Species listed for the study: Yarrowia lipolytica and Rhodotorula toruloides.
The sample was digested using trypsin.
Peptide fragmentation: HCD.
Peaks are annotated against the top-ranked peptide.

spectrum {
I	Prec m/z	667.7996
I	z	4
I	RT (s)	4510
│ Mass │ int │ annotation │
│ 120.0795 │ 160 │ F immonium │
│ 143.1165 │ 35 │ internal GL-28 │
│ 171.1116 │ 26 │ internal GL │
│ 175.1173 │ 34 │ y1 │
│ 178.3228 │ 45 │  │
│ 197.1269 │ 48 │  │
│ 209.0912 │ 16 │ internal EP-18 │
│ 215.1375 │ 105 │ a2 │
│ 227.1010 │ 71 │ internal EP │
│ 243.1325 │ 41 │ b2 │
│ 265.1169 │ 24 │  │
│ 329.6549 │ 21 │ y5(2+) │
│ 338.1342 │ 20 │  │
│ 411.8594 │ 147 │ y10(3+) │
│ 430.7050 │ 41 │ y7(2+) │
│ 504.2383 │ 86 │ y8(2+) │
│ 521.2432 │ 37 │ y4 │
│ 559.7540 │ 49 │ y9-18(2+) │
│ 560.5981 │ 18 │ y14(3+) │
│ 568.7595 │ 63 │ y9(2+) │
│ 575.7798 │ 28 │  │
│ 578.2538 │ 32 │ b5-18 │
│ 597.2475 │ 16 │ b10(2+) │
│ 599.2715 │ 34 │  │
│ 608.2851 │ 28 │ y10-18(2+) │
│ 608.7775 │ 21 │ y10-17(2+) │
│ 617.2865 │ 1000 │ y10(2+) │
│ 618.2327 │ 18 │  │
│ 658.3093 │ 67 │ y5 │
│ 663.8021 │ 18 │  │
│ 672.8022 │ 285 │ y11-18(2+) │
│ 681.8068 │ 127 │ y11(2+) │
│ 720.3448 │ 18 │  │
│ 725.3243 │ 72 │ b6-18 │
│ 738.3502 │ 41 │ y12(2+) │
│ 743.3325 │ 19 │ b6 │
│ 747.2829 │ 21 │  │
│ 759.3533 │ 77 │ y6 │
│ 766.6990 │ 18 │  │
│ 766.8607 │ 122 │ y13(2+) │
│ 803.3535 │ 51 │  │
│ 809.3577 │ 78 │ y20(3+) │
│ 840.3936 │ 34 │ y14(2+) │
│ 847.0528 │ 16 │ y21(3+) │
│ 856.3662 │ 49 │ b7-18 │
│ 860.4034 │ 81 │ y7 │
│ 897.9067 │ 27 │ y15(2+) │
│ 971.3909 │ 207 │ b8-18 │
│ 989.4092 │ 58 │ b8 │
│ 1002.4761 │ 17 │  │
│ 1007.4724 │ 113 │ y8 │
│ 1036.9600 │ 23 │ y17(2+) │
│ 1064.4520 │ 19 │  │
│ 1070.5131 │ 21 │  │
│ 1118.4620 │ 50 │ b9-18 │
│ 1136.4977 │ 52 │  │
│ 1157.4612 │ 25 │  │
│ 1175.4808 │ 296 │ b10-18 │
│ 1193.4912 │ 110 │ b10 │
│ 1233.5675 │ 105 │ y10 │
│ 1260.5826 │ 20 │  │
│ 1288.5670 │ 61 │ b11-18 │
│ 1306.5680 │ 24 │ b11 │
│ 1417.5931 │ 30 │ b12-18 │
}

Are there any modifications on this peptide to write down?
Nope.

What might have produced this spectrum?
EIESHFMDFGLEPEFTTHNTMR
Conf.: 99%

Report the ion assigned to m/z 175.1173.
At m/z 175.1173 the ion is y1, which denotes the last residue (R), charge 1+.

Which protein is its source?
Elongation factor 3 (Rt10032_c08g3424, A0A511KGA9, Rhodotorula toruloides), residues 899 to 920; it is shared, with other genes numbering 2.

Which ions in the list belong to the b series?
b2, b6, b8, b10 and b11.